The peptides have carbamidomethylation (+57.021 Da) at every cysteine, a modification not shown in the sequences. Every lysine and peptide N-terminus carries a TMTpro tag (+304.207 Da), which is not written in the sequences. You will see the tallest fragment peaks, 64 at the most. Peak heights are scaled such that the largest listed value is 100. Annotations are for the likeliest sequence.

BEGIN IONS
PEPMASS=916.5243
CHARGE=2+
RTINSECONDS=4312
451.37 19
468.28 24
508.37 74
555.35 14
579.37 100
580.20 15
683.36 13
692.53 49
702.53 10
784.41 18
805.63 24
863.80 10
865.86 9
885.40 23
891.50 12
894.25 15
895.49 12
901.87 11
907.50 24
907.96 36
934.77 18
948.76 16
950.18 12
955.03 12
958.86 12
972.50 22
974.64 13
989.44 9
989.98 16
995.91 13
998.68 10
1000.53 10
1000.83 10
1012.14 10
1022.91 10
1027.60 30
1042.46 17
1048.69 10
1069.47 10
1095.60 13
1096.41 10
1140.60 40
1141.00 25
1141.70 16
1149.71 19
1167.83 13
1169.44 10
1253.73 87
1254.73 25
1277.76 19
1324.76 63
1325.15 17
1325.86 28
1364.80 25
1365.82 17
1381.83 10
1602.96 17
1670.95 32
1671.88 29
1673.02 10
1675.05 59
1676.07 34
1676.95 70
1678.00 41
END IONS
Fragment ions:
451.37 y1
508.37 y2
579.37 y3
692.53 y4
805.63 y5
1048.69 y7
1149.71 y8
1277.76 y9
1364.80 y10
468.28 b1
555.35 b2
683.36 b3
784.41 b4
1027.60 b6
1140.60 b7
1253.73 b8
1324.76 b9
1381.83 b10
907.96 precursor-H2O^2
580.20 y3 M+1
1254.73 b8 M+1
1365.82 y10 M+1
Possible identities:
#1 YSQTENLIAGK (99%)
Cleavages seen: 9 of 10
Observed mass: 1831.034 Da
Peptide ends: one end was not made by the enzyme
Residues the ladder does not order: E5-N6

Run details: The sample was obtained from Macaca mulatta. Sample conditions: run type: fraction series; material: seminal fluid; mixed conditions: pre-THC, moderate THC, heavy THC and post-discontinuation samples plus pooled reference. Enzyme: trypsin. Source instrument: Orbitrap Fusion. MS2 resolution: low (0.5 m/z tolerance).